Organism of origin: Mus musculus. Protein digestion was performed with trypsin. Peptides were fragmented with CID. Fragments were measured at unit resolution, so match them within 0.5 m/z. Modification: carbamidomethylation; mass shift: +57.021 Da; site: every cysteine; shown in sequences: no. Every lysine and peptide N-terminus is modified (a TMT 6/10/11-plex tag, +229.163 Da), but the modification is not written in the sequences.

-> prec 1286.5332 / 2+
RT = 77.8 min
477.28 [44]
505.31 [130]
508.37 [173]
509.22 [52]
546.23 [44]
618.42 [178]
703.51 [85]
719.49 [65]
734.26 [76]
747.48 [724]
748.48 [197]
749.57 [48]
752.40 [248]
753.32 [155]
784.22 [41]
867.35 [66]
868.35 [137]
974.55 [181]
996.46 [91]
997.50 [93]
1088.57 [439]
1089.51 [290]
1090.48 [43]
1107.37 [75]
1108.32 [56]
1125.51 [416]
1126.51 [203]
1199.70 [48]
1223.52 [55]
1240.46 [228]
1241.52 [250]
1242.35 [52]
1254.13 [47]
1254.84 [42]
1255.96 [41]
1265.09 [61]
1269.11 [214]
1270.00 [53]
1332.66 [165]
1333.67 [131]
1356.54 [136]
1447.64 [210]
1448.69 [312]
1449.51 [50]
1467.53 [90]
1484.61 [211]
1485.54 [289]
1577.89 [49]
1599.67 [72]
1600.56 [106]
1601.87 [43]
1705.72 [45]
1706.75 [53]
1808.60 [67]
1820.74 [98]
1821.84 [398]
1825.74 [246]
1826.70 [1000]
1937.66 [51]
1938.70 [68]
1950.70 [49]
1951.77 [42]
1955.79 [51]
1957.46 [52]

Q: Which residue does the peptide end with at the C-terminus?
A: Arginine [R].

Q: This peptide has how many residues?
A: Residues: 20.

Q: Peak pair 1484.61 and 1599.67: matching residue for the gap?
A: It works out to 115.06, which fits aspartate (D) (residue mass 115.03).

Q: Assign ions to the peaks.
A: {"y4": 508.37, "y6": 752.40, "y7": 867.35, "y8": 996.46, "y9": 1125.51, "y10": 1240.46, "y12": 1484.61, "y13": 1599.67, "y15": 1825.74, "b3": 505.31, "b4": 618.42, "b5": 747.48, "b8": 1088.57, "b10": 1332.66, "b11": 1447.64, "b13": 1705.72, "b14": 1820.74, "y10-NH3": 1223.52, "y12-NH3": 1467.53, "y15-NH3": 1808.60, "y16-NH3": 1937.66, "b9-H2O": 1199.70, "a3": 477.28, "a5": 719.49, "y4 13C": 509.22, "b5 13C": 748.48, "y6 13C": 753.32, "b8 13C": 1089.51, "y9 13C": 1126.51, "b10 13C": 1333.67, "b13 13C": 1706.75, "y16-NH3 13C": 1938.70}

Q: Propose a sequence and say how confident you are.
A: SSTLEPEDEDDEEDEDTMTR (0.99)

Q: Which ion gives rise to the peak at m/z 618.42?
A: The peak at m/z 618.42 is the ion b4, which here means the first 4 residues (SSTL), charge 1+.

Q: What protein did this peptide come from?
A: Protein eva-1 homolog B (Eva1b, Q8K2Y3), residues 70 to 89.